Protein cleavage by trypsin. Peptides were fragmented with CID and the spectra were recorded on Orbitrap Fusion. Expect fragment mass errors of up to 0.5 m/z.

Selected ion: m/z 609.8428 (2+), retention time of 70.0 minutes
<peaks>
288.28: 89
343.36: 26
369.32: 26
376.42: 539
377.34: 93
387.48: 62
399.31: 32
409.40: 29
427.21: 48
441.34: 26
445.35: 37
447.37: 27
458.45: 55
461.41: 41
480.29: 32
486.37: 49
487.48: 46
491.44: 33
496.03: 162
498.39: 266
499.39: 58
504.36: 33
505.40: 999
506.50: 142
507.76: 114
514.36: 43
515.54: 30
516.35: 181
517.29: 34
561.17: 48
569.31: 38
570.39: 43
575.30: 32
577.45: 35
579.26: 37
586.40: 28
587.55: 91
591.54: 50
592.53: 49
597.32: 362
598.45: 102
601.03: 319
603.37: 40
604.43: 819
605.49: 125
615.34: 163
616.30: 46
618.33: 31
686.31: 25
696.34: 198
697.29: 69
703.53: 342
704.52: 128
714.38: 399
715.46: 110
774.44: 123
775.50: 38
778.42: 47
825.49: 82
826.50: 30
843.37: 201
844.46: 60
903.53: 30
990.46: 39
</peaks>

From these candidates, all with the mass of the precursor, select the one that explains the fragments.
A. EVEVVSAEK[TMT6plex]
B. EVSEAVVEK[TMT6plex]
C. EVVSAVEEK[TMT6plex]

It's B: EVSEAVVEK[TMT6plex].

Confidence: 0.99
Fragment assignments:
- 288.28: a3
- 376.42: y1
- 377.34: y1 isotope
- 427.21: b4-H2O
- 445.35: b4
- 496.03: y7++
- 505.40: y2
- 506.50: y2 isotope
- 516.35: b5
- 517.29: b5 isotope
- 586.40: y3-H2O
- 597.32: b6-H2O
- 598.45: b6-H2O isotope
- 601.03: prec-H2O++
- 604.43: y3
- 605.49: y3 isotope
- 615.34: b6
- 616.30: b6 isotope
- 696.34: b7-H2O
- 697.29: b7-H2O isotope
- 703.53: y4
- 704.52: y4 isotope
- 714.38: b7
- 715.46: b7 isotope
- 774.44: y5
- 775.50: y5 isotope
- 825.49: b8-H2O
- 826.50: b8-H2O isotope
- 843.37: b8
- 844.46: b8 isotope
- 903.53: y6